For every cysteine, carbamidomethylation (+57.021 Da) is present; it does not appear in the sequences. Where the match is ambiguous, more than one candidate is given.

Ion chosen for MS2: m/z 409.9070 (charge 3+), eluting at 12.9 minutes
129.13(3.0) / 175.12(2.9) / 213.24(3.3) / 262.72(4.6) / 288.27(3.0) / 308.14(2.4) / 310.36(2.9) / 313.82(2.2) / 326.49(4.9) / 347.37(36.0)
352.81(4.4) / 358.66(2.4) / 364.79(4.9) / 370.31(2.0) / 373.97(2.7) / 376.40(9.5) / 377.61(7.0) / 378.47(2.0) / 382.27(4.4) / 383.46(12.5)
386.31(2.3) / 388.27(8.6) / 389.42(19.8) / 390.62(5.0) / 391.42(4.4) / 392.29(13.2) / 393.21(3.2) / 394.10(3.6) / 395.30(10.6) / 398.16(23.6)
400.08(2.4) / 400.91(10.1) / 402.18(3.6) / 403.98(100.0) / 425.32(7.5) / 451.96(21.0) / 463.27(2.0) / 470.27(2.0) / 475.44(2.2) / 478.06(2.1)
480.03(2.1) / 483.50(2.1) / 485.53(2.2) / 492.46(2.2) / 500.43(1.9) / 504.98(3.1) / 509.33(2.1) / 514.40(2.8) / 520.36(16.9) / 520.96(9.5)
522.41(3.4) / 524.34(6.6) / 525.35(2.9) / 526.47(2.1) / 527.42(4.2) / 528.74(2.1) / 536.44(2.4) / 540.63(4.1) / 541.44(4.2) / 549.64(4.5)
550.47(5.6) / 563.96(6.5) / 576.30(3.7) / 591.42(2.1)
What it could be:
- TSHHLKVHLR, confident, 99%
Mods: none
Elemental formula: C54H90N20O13
Intensity explained: 48%
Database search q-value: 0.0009
Annotated peaks:
175.12,y1+
288.27,y2+
425.32,y3+
524.34,y4+
383.46,y6++
451.96,y7++
520.36,y8++
347.37,y8+++
376.40,y9+++
463.27,b4+
576.30,b5+
403.98,precursor-H2O+++
525.35,y4+ isotope

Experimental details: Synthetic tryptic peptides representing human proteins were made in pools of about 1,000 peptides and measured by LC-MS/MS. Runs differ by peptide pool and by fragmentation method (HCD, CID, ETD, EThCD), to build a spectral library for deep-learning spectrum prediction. Sample details: run type: standard; material: synthetic tryptic peptide pool. The mass spectrometer used was Orbitrap Fusion ETD, with CID as the fragmentation method. Low-resolution MS/MS; allow 0.5 m/z on fragment masses. No biological sample was used; the peptides were synthesised.